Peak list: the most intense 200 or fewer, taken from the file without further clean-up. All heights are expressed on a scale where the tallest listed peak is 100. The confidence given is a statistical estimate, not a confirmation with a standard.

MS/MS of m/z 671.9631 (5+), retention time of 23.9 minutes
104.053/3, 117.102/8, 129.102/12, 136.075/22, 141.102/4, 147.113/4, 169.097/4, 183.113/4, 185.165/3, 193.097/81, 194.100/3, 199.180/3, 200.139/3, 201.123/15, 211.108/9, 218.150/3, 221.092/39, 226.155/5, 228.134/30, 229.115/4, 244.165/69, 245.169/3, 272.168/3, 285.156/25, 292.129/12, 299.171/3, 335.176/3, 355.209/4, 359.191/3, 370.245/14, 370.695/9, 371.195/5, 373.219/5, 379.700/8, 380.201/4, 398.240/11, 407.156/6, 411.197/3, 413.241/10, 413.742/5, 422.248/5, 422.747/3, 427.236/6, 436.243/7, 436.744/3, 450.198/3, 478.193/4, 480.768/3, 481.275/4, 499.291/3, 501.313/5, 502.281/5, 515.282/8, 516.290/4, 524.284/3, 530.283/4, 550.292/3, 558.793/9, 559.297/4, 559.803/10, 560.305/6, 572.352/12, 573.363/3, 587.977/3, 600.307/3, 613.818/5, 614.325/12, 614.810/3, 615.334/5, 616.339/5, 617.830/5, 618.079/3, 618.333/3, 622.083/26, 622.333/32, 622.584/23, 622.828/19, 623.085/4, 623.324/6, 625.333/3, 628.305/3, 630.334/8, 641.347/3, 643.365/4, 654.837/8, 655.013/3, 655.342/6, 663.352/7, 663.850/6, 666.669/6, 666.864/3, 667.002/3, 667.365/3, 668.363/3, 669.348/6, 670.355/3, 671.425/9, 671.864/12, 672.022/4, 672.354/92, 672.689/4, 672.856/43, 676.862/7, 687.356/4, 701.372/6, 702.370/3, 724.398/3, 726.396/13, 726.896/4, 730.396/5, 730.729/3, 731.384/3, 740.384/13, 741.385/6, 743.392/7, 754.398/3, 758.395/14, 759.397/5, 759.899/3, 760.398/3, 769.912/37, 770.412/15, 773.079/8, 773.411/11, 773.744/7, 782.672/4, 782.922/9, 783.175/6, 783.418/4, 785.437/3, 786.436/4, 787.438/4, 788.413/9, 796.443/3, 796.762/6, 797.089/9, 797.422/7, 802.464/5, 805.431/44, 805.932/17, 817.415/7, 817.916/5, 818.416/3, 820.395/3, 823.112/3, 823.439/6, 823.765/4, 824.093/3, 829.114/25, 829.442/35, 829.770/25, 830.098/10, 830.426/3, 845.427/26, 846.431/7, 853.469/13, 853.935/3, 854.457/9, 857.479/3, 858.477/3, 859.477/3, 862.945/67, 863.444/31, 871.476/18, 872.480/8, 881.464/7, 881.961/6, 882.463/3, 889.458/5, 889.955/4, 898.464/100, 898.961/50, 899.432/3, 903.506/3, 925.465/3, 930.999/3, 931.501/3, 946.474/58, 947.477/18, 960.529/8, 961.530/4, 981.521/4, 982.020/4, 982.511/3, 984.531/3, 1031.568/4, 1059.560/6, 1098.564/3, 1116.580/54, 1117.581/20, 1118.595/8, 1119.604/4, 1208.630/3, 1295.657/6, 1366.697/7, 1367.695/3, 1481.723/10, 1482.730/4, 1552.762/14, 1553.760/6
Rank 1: EVLAHHAIPAGANLTVKDGETISAGTMVAKTPR - 99%
Modified residues: none | Calculated monoisotopic mass: 3354.7718 Da | Error: +2.2 ppm | Backbone bonds with an ion: 23 of 32 | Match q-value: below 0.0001 | Protein: DNA-directed RNA polymerase subunit beta' (rpoC, B2UQY1) | Position in protein: 1084-1116 | Species: Akkermansia muciniphila | Precursor neutral mass: 3354.779 Da | Order not fixed by the main ion series: E1-V2, L3-A4, G11-A12, N13-L14, D18-G19, M27-V28, T31-R33
Matched peaks:
104.053 → imm(M)
201.123 → a_2
211.108 → b_2-H2O
229.115 → b_2
299.171 → int. ANL
335.176 → b_6-H2O 2+
355.209 → y_3-H2O
370.695 → b_7-H2O 2+
371.195 → b_7-H2O 2+ isotope
373.219 → y_3
379.700 → b_7 2+
380.201 → b_7 2+ isotope
398.240 → int. AKTP
411.197 → int. PAGAN
413.241 → b_4
427.236 → b_8-H2O 2+
436.243 → b_8 2+
436.744 → b_8 2+ isotope
480.768 → y_9 2+
501.313 → y_4
524.284 → int. PAGANL
559.803 → y_11 2+
560.305 → y_11 2+ isotope
572.352 → y_5
587.977 → y_17 3+
616.339 → y_12 2+
666.864 → y_13 2+
667.365 → y_13 2+ isotope
669.348 → b_6-H2O
670.355 → b_6-H2O isotope
687.356 → b_6
730.396 → y_21 3+
730.729 → y_21 3+ isotope
731.384 → y_14 2+
740.384 → b_7-H2O
741.385 → b_7-H2O isotope
758.395 → b_7
759.397 → b_7 isotope
760.398 → b_7 2nd isotope
773.079 → y_23 3+
773.411 → y_23 3+ isotope
773.744 → y_23 3+ 2nd isotope
785.437 → y_7-NH3
796.762 → y_24 3+
797.089 → y_24 3+ isotope
797.422 → y_24 3+ 2nd isotope
802.464 → y_7
817.415 → y_16 2+
817.916 → y_16 2+ isotope
818.416 → y_16 2+ 2nd isotope
829.114 → y_25 3+
829.442 → y_25 3+ isotope
829.770 → y_25 3+ 2nd isotope
830.098 → y_25 3+ 3rd isotope
853.469 → b_8-H2O
871.476 → b_8
872.480 → b_8 isotope
881.464 → y_17 2+
881.961 → y_17 2+ isotope
882.463 → y_17 2+ 2nd isotope
903.506 → y_8
930.999 → y_18 2+
931.501 → y_18 2+ isotope
960.529 → y_9
961.530 → y_9 isotope
981.521 → y_19 2+
982.020 → y_19 2+ isotope
1031.568 → y_10
Probably mixed in: GYADASVRPDIQEVGVDPK, 3+, precursor 672.68. Ions: y_1 147.113, b_2 221.092, y_2 244.165, b_3 292.129, y_3 359.191, b_4 407.156, b_5 478.193, y_5 515.282, y_7 743.392, b_8 820.395, y_9 984.531

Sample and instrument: The sample was sourced from Akkermansia muciniphila ATCC BAA-835. Sample conditions: strain: MucT (ATCC BAA-835); material: cells; medium: basal medium; treatment: vehicle control; time: 21 h. Protein digestion was performed with trypsin. MS/MS on Orbitrap Exploris 480, fragmentation by HCD.